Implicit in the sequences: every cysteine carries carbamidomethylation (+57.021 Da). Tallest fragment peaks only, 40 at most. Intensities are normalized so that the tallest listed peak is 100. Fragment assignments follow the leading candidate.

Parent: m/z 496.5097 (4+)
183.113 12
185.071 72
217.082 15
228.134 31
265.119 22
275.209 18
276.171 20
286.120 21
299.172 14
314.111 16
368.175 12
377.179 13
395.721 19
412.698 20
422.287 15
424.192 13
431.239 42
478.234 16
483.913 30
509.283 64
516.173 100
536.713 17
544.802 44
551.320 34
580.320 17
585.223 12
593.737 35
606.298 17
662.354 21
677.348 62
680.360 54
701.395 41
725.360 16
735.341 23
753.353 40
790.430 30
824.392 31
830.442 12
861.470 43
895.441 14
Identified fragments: 217.082: internal SE, 228.134: internal AGV, 299.172: internal AAGV, 368.175: b8-H2O²⁺, 377.179: b8²⁺, 395.721: y7²⁺, 412.698: b9²⁺, 424.192: b5, 431.239: y8²⁺, 509.283: y10²⁺, 544.802: y11²⁺, 580.320: y12²⁺, 606.298: b7-H2O, 677.348: y6, 680.360: y14²⁺, 725.360: a8, 735.341: b8-H2O, 753.353: b8, 790.430: y7, 824.392: b9, 861.470: y8
Peptide candidates:
#1 AGGHTLSEAAAGVALGHQAHK | 90%
PTMs: none
Protein: Glycine zipper domain-containing protein (RvY_10343-1, A0A1D1VCG1)
Organism: Ramazzottius varieornatus
Termini: one end was not made by the enzyme
Residues whose order the peaks leave open: A1-T5, L6-S7, G12-V13, G16-K21

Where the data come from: The study's record names Ramazzottius varieornatus and Hypsibius exemplaris. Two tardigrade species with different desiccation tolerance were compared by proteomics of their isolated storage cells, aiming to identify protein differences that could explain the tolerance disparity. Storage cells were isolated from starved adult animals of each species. The sample: material: storage cells; treatment: starved 48 h. Proteins were proteolysed with trypsin. Acquired on Orbitrap Exploris 480 with HCD.